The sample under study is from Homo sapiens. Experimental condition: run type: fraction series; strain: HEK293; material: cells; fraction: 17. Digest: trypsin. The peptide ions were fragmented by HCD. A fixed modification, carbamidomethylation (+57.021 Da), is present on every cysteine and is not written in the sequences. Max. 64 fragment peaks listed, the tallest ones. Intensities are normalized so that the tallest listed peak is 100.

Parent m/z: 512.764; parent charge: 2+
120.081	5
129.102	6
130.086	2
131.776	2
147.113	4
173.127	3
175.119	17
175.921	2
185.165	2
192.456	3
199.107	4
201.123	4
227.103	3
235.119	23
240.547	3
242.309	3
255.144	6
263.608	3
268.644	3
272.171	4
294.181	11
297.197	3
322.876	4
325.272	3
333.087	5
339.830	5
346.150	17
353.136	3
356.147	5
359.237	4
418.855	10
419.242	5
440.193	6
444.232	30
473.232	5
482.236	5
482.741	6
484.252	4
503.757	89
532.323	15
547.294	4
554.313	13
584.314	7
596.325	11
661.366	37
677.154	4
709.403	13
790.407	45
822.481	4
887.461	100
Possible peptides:
- HPEQ[Deamidated]IFPR | almost certain
Mods: deamidation on Q4
Molecular formula: C47H69N13O13
Bonds covered: 7 of 7
Species: Homo sapiens
Residues whose order the peaks leave open: none
Assignments:
  120.081 imm. F
  175.119 y1+
  199.107 internal-PE-CO
  227.103 internal-PE
  235.119 b2+
  255.144 y2-NH3+
  272.171 y2+
  346.150 b3-H2O+
  356.147 internal-PEQ[Deamidated]
  419.242 y3+
  444.232 y7++
  503.757 prec-H2O++
  532.323 y4+
  661.366 y5+
  790.407 y6+
  887.461 y7+